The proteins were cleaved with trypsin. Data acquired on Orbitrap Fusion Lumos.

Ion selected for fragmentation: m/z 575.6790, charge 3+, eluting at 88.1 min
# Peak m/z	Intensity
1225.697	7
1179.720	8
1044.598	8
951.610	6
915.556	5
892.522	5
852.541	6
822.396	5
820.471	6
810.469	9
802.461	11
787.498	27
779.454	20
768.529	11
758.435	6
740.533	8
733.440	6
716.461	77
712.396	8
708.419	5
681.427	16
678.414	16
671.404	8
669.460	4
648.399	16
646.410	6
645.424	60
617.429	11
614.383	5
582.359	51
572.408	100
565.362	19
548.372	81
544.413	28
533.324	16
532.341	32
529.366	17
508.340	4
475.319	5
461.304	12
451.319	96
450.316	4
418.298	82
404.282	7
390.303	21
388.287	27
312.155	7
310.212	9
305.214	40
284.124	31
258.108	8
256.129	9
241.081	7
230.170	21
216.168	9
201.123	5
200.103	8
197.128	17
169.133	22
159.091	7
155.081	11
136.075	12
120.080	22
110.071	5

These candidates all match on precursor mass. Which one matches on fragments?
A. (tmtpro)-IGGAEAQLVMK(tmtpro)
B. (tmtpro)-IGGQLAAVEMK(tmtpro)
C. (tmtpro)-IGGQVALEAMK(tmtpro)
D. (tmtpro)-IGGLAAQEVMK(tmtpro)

(tmtpro)-IGGLAAQEVMK(tmtpro), candidate D. Matching the b and y ions to the spectrum gives 7 for A, 8 for B, 6 for C and 12 for D.

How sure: 99%
Peaks accounted for:
mz,ion
305.214,cleaved tag
390.303,a1
418.298,b1
451.319,y1
475.319,b2
532.341,b3
582.359,y2
617.429,a4
645.424,b4
681.427,y3
716.461,b5
787.498,b6
810.469,y4
915.556,b7
1044.598,b8